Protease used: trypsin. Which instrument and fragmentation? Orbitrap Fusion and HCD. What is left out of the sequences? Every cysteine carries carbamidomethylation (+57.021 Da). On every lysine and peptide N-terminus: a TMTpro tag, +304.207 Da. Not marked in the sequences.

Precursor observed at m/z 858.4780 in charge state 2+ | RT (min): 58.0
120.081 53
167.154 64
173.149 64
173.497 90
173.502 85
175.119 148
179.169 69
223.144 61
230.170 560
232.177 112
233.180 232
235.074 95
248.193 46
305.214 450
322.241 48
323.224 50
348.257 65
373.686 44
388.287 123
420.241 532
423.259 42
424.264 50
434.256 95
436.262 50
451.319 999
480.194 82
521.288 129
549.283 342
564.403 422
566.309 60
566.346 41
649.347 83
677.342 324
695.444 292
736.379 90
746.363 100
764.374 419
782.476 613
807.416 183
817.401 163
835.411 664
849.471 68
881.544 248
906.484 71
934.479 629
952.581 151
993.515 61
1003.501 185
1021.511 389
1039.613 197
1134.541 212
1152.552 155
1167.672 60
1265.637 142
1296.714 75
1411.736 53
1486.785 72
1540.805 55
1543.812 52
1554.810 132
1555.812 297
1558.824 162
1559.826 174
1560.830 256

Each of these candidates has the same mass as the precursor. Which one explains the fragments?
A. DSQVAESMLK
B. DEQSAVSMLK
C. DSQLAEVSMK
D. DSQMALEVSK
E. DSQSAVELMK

B, which is DEQSAVSMLK. The counts of b and y ions that match are 10 for A, 18 for B, 4 for C, 4 for D and 6 for E.

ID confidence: high
Peak identities:
tag ion 305.214
b1 420.241
y1 451.319
a2 521.288
b2 549.283
y2 564.403
a3 649.347
b3 677.342
y3 695.444
a4 736.379
b4-H2O 746.363
b4 764.374
y4 782.476
a5 807.416
b5-H2O 817.401
b5 835.411
parent-H2O++ 849.471
y5 881.544
a6 906.484
b6 934.479
y6 952.581
a7 993.515
b7-H2O 1003.501
b7 1021.511
y7 1039.613
b8-H2O 1134.541
b8 1152.552
y8 1167.672
b9 1265.637
y9 1296.714